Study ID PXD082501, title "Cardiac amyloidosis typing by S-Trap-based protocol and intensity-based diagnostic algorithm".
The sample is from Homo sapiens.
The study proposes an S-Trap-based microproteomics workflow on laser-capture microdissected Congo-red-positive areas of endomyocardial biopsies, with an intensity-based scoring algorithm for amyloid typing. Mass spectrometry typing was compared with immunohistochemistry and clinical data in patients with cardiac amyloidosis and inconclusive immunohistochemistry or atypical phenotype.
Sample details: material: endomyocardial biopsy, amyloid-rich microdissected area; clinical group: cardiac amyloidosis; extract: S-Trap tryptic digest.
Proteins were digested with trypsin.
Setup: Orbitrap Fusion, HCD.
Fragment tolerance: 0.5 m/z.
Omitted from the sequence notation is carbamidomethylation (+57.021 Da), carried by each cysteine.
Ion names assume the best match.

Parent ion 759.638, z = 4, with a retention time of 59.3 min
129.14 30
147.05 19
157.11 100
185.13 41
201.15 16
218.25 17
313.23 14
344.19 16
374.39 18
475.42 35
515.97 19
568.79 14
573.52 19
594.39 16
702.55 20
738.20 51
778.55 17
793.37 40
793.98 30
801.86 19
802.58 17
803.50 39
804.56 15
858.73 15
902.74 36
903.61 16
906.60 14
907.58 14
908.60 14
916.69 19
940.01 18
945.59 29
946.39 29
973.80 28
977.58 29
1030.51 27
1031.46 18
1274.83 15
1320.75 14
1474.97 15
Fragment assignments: y1 +K at 147.05, y2 +A at 218.25, y3 +K(fo) at 374.39, y4 +T at 475.42, y7 +NTL at 803.50, y8 +V at 902.74, y9^2 +K at 515.97, y10^2 +D at 573.52, y11 +E at 1274.83, y12^2 +E at 702.55, y13 +A at 1474.97, y13^2 at 738.20, y14^2 +Q at 801.86, y15^2 +L at 858.73, y17^2 +DD at 973.80, y24^3 at 908.60, b2 +AL at 185.13, b3 +Q at 313.23, b7 at 778.55, b8 +Q at 906.60, b9 +A at 977.58, b12 +LDD at 1320.75, b17^2 at 946.39, y1-H2O at 129.14, y2-NH3 at 201.15, a2 at 157.11, y18^2 or y9 at 1030.51, y7+i at 804.56, y8+i at 903.61
Peptide: ALQEAHQQALDDLQAEEDKVNTLTK(fo)AK (strong)
Calculated monoisotopic mass: 3034.5207 Da | Share of listed intensity explained: 76% | Bonds covered: 19 of 26 | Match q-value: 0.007 | From protein: Myosin-7 (MYH7, P12883) | Protein positions: 998-1024 | Organism: Homo sapiens | Stretches of unproven order: A1-L2, E4-Q7, N21-L23